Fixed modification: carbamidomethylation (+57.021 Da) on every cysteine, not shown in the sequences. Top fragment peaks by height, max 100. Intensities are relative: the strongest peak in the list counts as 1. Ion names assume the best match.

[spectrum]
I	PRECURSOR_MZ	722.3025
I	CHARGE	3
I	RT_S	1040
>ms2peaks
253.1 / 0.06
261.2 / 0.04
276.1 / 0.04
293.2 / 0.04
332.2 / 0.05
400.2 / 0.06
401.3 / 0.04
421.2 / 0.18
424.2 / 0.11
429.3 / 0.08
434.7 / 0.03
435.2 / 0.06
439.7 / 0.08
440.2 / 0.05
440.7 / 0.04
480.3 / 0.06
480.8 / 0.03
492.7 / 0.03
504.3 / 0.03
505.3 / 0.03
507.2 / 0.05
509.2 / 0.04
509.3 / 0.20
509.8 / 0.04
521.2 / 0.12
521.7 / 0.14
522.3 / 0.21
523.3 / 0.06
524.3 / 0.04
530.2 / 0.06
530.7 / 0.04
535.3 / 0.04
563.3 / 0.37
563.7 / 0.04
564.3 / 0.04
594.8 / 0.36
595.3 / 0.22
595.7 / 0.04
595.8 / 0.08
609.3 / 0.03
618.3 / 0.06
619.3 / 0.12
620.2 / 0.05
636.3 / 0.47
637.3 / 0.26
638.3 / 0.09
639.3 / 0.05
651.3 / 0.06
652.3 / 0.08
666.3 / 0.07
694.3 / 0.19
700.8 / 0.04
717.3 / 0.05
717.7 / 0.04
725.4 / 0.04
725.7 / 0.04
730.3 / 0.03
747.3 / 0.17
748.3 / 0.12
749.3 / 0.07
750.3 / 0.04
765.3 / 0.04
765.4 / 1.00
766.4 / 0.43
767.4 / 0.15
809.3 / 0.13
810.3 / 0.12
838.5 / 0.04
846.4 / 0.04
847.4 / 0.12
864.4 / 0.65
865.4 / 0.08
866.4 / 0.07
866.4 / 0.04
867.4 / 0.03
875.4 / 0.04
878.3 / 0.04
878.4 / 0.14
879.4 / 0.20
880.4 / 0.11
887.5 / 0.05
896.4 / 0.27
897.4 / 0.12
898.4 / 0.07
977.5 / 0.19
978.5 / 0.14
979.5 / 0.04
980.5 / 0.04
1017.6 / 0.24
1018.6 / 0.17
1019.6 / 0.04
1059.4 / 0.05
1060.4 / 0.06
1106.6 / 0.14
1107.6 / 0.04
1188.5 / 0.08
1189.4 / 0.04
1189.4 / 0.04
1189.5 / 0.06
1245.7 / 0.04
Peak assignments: 261.2 (y2 +NK) | 421.2 (y3 +C) | 522.3 (y4 +T) | 636.3 (y5 +N) | 765.4 (y6 +E) | 864.4 (y7 +V) | 977.5 (y8 +L) | 1106.6 (y9 +E) | 253.1 (b2 +HD) | 400.2 (b3 +F) | 563.3 (b4 +Y) | 694.3 (b5 +M) | 809.3 (b6 +D) | 896.4 (b7 +S) | 1059.4 (b8 +Y) | 530.2 (b8(2+)) | 1188.5 (b9 +E) | 594.8 (b9(2+)) | 651.3 (b10(2+) +L) | 700.8 (b11(2+) +V) | 504.3 (y4-H2O) | 618.3 (y5-H2O) | 619.3 (y5-NH3) | 747.3 (y6-H2O) | 846.4 (y7-H2O) | 847.4 (y7-NH3) | 878.4 (b7-H2O) | 879.4 (b7-NH3) | 521.2 (b8-H2O(2+)) | 523.3 (y4 13C) | 620.2 (y5-NH3 13C) | 766.4 (y6 13C) | 865.4 (y7 13C) | 880.4 (b7-NH3 13C) | 897.4 (b7 13C) | 978.5 (y8 13C) | 1107.6 (y9 13C) | 1189.4 (b9 13C)
Top candidate: HDFYMDSYELVENTCNK
Confidence: 0.99
PTMs: only the fixed ones
Elemental formula: C93H133N23O33S2
Precursor error: -1.0 ppm
Cleavages seen: 14 of 16
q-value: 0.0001
From protein: Protein IVY1 (IVY1, Q04934)
Order not shown by the fragments: H1-D2, N16-K17

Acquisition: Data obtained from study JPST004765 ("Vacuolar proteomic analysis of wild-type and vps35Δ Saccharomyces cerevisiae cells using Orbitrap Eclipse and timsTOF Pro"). Taxon: Saccharomyces cerevisiae. The sample: strain: BY4741; material: isolated vacuoles; genotype: vps35 deletion; time: stationary phase. Digested with trypsin. Fragment masses are of low resolution, good to about 0.5 m/z.